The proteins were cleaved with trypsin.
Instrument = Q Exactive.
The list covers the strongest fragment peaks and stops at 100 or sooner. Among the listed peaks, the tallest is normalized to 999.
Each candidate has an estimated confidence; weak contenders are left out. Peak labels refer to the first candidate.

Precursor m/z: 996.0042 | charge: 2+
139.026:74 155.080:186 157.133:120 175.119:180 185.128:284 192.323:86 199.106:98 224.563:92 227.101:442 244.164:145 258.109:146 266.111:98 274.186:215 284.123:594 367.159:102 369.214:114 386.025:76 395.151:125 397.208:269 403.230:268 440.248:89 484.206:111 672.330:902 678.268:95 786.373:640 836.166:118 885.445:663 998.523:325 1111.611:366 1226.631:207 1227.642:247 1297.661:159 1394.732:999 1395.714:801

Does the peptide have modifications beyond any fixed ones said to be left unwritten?
Negative.

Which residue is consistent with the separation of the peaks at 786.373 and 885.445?
The gap is 99.072, which matches valine (V), residue mass 99.068.

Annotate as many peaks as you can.
mz,ion
175.119,y1 +R
274.186,y2 +V
403.230,y3 +E
672.330,y6 +PGD
786.373,y7 +N
885.445,y8 +V
998.523,y9 +I
1111.611,y10 +L
1226.631,y11 +D
1297.661,y12 +A
1394.732,y13 +P
185.128,b2 +IA
157.133,a2
155.080,GP internal
199.106,PE-CO internal
227.101,PE internal
258.109,AEG internal
266.111,EGP-H2O internal
284.123,EGP internal
397.208,PADL internal
1227.642,y11+i

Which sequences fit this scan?
IAEGPEPADLIVNPGDEVR [high, 99%]

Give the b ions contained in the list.
b2.

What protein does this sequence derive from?
EfeO-type cupredoxin-like domain-containing protein (NITMOv2_3898, A0A0K2GH47), residues 41 to 59.

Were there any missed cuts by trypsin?
It has none.

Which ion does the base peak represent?
At m/z 1394.732 the ion is y13, which denotes the last 13 residues (PADLIVNPGDEVR), charge 1+.